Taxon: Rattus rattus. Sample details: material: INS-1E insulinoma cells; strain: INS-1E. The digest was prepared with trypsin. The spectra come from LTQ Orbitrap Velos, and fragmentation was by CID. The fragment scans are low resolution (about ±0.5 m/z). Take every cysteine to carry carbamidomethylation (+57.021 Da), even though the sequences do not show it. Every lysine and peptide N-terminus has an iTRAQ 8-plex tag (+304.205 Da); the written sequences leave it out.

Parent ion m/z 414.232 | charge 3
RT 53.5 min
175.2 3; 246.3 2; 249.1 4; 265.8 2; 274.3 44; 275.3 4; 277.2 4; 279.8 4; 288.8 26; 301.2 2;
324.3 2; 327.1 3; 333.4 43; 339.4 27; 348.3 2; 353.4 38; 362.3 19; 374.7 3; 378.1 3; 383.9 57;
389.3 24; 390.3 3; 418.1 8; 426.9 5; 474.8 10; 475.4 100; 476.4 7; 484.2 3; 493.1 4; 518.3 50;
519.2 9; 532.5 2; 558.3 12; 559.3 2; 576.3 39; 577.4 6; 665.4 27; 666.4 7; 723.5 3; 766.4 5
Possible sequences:
1. GITFEDVR (confidence 99%)
Mods: only the fixed ones | Chemical formula: C48[13C]7H89N14[15N]O17 | Theoretical neutral mass: 1239.6766 Da | Protein: Medium-chain specific acyl-CoA dehydrogenase, mitochondrial (Acadm, P08503) | Residues: 249-256 | Residues whose order the peaks leave open: none
Fragment annotation: y1 175.2, y2 274.3, y3 389.3, y4 518.3, y5 665.4, y5^2 333.4, y6 766.4, y6^2 383.9, b1 362.3, b2 475.4, b3 576.3, b3^2 288.8, b4 723.5, b5^2 426.9, y6-18^2 374.7, b3-18 558.3, b4-18^2 353.4, y3 iso1 390.3, b2 iso1 476.4, y4 iso1 519.2, b3-18 iso1 559.3, b3 iso1 577.4, y5 iso1 666.4